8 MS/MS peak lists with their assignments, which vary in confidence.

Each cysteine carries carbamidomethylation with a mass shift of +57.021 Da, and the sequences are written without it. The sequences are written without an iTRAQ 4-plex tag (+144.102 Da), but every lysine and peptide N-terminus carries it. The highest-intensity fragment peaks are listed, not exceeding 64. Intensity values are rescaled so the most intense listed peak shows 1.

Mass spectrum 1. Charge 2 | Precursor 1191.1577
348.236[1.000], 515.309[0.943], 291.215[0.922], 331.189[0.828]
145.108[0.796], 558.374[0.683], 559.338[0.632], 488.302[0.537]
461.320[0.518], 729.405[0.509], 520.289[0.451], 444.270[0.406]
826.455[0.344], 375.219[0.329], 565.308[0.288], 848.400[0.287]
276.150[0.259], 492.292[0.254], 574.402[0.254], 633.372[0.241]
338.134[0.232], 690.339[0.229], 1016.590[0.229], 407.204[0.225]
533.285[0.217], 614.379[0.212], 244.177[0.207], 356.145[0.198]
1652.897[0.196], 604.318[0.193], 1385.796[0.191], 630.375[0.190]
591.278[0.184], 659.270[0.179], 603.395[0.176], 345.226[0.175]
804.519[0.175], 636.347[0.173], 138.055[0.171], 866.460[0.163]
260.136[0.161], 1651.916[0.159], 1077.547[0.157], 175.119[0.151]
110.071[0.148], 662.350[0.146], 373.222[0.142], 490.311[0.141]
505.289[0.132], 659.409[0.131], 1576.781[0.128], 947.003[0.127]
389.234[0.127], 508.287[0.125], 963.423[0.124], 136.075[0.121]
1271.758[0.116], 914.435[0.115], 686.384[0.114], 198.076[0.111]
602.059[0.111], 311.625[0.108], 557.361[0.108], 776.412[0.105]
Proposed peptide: WLAVDHENVRPDMVLLGK selected as M+1, probability 99%
Precursor neutral mass: 2380.301 Da (M+1 peak)
Order not shown by the fragments: V9-R10, P11-D12, M13-V14
Peak annotations: 291.215 = y1 | 348.236 = y2 | 461.320 = y3 | 574.402 = y4 | 804.519 = y6 | 1016.590 = y8 | 1271.758 = y10 | 1385.796 = y11 | 1651.916 = y13 | 826.455 = y13^2 | 331.189 = b1 | 444.270 = b2 | 515.309 = b3 | 614.379 = b4 | 729.405 = b5 | 866.460 = b6 | 1576.781 = b12 | 110.071 = immonium H | 145.108 = whole tag

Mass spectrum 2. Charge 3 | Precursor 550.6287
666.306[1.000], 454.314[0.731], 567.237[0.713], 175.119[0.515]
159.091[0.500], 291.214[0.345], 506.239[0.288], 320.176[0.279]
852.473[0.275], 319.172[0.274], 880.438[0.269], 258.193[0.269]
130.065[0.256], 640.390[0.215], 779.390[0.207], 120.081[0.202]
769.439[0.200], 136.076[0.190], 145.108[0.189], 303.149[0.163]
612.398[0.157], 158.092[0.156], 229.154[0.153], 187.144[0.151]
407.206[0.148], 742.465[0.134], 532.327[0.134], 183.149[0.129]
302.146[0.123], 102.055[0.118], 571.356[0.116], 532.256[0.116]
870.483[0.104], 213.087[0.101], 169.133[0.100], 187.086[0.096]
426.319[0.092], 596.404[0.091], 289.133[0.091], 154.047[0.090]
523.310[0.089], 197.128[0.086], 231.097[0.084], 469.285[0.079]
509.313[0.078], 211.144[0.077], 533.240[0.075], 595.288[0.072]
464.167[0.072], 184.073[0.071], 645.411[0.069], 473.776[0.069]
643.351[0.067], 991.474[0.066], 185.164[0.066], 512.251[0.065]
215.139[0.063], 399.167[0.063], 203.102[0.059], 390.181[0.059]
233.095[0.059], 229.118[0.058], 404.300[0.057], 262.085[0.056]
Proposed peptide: LPVWETIVCTMR selected as M+1, probability 99%
Precursor neutral mass: 1648.864 Da (M+1 peak)
Order not shown by the fragments: P2-V3, T10-M11
Peak annotations: 175.119 = y1 | 407.206 = y3 | 567.237 = y4 | 666.306 = y5 | 779.390 = y6 | 880.438 = y7 | 258.193 = b1 | 454.314 = b3 | 640.390 = b4 | 769.439 = b5 | 870.483 = b6 | 158.092 = y1-17 | 289.133 = y2-17 | 390.181 = y3-17 | 991.474 = y8-18 | 852.473 = b6-18 | 426.319 = a3 | 612.398 = a4 | 169.133 = PV-28 internal | 187.144 = TI-28 internal | 197.128 = PV internal | 203.102 = ET-28 internal | 213.087 = ET-18 internal | 215.139 = TI internal | 231.097 = ET internal | 233.095 = TM internal | 262.085 = CT internal | 512.251 = PVWE internal | 102.055 = immonium E | 159.091 = immonium W | 145.108 = whole tag

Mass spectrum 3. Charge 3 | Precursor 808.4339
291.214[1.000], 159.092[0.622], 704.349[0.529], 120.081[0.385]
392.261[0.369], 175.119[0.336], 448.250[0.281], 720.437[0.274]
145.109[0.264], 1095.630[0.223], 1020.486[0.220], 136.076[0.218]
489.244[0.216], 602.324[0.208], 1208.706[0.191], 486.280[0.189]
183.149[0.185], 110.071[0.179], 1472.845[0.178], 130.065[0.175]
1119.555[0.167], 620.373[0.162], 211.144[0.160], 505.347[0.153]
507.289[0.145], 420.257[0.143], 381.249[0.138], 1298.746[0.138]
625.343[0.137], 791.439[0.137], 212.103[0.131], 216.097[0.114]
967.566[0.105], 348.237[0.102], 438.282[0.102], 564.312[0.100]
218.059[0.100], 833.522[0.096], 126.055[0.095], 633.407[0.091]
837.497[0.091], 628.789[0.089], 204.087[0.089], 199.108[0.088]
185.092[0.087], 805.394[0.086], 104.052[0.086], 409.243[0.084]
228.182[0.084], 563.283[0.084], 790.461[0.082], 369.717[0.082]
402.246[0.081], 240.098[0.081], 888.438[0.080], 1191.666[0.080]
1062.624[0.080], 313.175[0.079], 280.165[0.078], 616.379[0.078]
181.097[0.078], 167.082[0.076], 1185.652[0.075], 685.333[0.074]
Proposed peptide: VNQW(diox)TTNVLEQTLSQLTK, probability 90%
Precursor neutral mass: 2422.280 Da
Order not shown by the fragments: V1-Q3, T6-N7, Q11-T12
Peak annotations: 291.214 = y1 | 392.261 = y2 | 505.347 = y3 | 633.407 = y4 | 720.437 = y5 | 833.522 = y6 | 1062.624 = y8 | 1191.666 = y9 | 486.280 = b3 | 704.349 = b4 | 805.394 = b5 | 1020.486 = b7 | 1119.555 = b8 | 616.379 = y4-17 | 888.438 = b6-18 | 159.092 = immonium W | 145.109 = whole tag

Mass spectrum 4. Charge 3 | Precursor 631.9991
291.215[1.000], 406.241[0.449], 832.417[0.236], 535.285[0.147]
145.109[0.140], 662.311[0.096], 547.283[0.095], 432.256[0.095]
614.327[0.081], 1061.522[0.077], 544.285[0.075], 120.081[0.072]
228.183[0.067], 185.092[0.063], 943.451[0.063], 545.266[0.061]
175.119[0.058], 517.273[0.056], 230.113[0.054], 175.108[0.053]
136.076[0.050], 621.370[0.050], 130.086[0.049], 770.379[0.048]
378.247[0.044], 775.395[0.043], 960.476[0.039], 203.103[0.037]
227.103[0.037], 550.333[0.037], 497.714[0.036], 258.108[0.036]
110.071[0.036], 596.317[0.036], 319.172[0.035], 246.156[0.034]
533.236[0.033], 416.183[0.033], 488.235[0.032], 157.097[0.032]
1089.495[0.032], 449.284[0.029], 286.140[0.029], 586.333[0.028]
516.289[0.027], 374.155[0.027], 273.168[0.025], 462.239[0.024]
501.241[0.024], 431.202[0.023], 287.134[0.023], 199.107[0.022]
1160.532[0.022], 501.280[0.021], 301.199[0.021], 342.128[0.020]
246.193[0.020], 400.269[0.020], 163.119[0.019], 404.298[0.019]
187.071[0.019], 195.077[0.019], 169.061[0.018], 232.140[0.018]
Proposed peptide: N(deam)GNLPEFGDAIATASK, probability 85%; NGN(deam)LPEFGDAIATASK, probability 10%
Precursor neutral mass: 1892.975 Da
Order not shown by the fragments: N1-N3, P5-E6, F7-D9
Peak annotations for the leading candidate: 291.215 = y1 | 378.247 = y2 | 449.284 = y3 | 550.333 = y4 | 621.370 = y5 | 431.202 = b3 | 544.285 = b4 | 770.379 = b6 | 1089.495 = b9 | 1160.532 = b10 | 432.256 = y3-17 | 232.140 = a1 | 516.289 = a4 | 120.081 = immonium F | 145.109 = whole tag

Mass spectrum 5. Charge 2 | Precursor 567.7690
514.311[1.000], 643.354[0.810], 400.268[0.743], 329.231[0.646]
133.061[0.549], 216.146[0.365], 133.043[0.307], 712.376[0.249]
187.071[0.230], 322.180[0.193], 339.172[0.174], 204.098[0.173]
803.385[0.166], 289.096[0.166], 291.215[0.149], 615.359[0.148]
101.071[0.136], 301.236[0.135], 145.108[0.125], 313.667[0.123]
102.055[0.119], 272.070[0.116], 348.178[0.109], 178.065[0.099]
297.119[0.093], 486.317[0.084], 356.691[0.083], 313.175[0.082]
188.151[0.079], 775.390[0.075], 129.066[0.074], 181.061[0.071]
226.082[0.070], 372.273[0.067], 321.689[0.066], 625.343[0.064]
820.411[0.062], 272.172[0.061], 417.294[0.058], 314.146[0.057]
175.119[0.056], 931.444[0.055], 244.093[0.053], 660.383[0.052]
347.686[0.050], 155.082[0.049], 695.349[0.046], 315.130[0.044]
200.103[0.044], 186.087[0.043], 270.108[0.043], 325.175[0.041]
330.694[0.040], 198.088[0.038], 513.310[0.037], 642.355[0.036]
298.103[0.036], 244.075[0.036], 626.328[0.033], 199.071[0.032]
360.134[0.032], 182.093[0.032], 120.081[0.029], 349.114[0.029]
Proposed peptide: AIANECQAN, probability 99%
Precursor neutral mass: 1133.523 Da
Order not shown by the fragments: none
Peak annotations: 133.061 = y1 | 204.098 = y2 | 216.146 = b1 | 329.231 = b2 | 400.268 = b3 | 514.311 = b4 | 643.354 = b5 | 803.385 = b6 | 931.444 = b7 | 186.087 = y2-18 | 187.071 = y2-17 | 314.146 = y3-18 | 315.130 = y3-17 | 625.343 = b5-18 | 626.328 = b5-17 | 188.151 = a1 | 301.236 = a2 | 372.273 = a3 | 486.317 = a4 | 615.359 = a5 | 775.390 = a6 | 200.103 = QA internal | 226.082 = NE-18 internal | 244.093 = NE internal | 289.096 = CQ internal | 360.134 = CQA internal | 101.071 = immonium Q | 102.055 = immonium E | 133.043 = immonium C(cam) | 145.108 = whole tag

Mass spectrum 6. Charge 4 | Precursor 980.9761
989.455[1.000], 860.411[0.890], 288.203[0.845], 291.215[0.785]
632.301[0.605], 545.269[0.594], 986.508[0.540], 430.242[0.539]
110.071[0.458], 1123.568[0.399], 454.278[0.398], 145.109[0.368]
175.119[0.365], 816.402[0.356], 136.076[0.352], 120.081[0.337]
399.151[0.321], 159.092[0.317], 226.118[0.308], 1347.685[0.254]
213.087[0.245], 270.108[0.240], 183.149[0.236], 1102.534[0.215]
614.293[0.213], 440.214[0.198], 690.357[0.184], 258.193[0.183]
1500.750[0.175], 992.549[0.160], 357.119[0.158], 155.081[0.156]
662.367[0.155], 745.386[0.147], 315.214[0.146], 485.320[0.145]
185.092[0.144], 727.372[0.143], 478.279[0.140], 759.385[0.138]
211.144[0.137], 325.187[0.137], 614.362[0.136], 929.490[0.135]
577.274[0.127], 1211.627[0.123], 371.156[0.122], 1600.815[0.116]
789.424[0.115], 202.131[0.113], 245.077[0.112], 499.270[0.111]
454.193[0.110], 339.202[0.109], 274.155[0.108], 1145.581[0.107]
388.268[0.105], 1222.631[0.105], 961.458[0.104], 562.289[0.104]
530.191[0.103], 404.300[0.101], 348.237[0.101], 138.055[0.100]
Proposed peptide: GIDDSLDEIPDGEMPQVDHLVFMVHGIGPVCDLR selected as M+1, probability 95%
Precursor neutral mass: 3919.875 Da (M+1 peak)
Order not shown by the fragments: P10-V21, F22-M23, P29-D32
Peak annotations: 175.119 = y1 | 288.203 = y2 | 759.385 = y6 | 816.402 = y7 | 929.490 = y8 | 986.508 = y9 | 1123.568 = y10 | 562.289 = y10^2 | 1222.631 = y11 | 1500.750 = y13 | 202.131 = b1 | 315.214 = b2 | 430.242 = b3 | 545.269 = b4 | 632.301 = b5 | 745.386 = b6 | 860.411 = b7 | 989.455 = b8 | 1102.534 = b9 | 614.293 = b5-18 | 727.372 = b6-18 | 961.458 = a8 | 155.081 = GP internal | 183.149 = IP-28 internal | 185.092 = PD-28 internal | 211.144 = IP internal | 213.087 = PD internal | 226.118 = PQ internal | 245.077 = DE internal | 270.108 = PDG internal | 325.187 = PQV internal | 399.151 = PDGE internal | 440.214 = PQVD internal | 530.191 = PDGEM internal | 577.274 = PQVDH internal | 690.357 = PQVDHL internal | 110.071 = immonium H | 120.081 = immonium F | 145.109 = whole tag

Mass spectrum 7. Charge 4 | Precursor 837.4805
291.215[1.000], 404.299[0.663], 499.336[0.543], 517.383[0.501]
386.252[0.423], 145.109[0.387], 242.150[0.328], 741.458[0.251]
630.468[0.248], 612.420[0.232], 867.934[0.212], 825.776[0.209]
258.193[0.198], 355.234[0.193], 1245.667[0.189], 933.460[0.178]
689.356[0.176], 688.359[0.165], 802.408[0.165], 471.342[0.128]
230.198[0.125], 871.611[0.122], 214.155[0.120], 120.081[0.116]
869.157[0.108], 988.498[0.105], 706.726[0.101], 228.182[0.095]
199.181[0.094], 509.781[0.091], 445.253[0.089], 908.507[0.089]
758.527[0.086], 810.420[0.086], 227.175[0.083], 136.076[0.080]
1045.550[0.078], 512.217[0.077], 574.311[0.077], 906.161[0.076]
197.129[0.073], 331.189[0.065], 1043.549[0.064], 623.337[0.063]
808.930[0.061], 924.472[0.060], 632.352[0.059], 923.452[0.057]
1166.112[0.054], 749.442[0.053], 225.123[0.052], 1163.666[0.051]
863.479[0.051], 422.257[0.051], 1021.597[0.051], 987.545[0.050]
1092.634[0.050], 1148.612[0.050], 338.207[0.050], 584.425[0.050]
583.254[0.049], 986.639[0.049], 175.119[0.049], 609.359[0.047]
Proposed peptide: LQLLEPFDKWDGKDLEDLQILIK selected as M+1, probability 80%
Precursor neutral mass: 3345.893 Da (M+1 peak)
Peak annotations: 291.215 = y1 | 404.299 = y2 | 517.383 = y3 | 630.468 = y4 | 758.527 = y5 | 871.611 = y6 | 986.639 = y7 | 749.442 = y15^3 | 869.157 = y18^3 | 258.193 = b1 | 386.252 = b2 | 499.336 = b3 | 612.420 = b4 | 741.458 = b5 | 706.726 = b14^3 | 825.776 = b17^3 | 863.479 = b18^3 | 906.161 = b19^3 | 230.198 = a1 | 471.342 = a3 | 584.425 = a4 | 199.181 = LL-28 internal | 214.155 = QL-28 internal | 227.175 = LL internal | 242.150 = QL internal | 355.234 = QLL internal | 445.253 = DGK internal | 574.311 = DKW internal | 632.352 = PFDK internal | 933.460 = PFDKWD internal | 120.081 = immonium F | 145.109 = whole tag

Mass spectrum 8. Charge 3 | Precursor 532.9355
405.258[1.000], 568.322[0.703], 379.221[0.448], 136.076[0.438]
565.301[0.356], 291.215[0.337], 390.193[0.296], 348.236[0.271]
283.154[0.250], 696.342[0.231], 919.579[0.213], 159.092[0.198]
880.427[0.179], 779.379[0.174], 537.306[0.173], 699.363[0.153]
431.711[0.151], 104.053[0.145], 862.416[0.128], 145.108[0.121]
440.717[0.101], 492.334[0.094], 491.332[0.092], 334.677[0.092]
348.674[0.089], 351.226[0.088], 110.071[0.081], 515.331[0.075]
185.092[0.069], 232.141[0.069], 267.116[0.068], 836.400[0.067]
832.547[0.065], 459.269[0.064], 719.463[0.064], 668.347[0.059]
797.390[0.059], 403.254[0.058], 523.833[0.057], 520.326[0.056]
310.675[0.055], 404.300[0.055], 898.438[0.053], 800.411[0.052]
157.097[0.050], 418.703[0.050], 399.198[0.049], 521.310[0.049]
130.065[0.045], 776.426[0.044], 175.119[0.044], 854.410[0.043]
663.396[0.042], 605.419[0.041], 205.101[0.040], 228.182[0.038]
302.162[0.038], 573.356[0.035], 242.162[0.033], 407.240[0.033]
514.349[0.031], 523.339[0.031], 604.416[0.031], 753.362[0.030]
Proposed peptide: PHWMTTMYGGK, probability 99%
Precursor neutral mass: 1595.785 Da
Order not shown by the fragments: none
Peak annotations: 291.215 = y1 | 348.236 = y2 | 405.258 = y3 | 568.322 = y4 | 699.363 = y5 | 800.411 = y6 | 242.162 = b1 | 379.221 = b2 | 565.301 = b3 | 283.154 = b3^2 | 696.342 = b4 | 348.674 = b4^2 | 797.390 = b5 | 399.198 = b5^2 | 898.438 = b6 | 779.379 = b5-18 | 390.193 = b5-18^2 | 880.427 = b6-18 | 440.717 = b6-18^2 | 351.226 = a2 | 537.306 = a3 | 668.347 = a4 | 104.053 = immonium M | 110.071 = immonium H | 136.076 = immonium Y | 159.092 = immonium W | 145.108 = whole tag

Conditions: The origin of the sample is Mus musculus. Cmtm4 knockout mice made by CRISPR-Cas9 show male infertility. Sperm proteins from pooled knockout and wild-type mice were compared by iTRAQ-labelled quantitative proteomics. Conditions of this sample: material: sperm; itraq mix: Cmtm4 knockout and wild type. Proteins were subjected to digestion with trypsin. These spectra were measured on Q Exactive.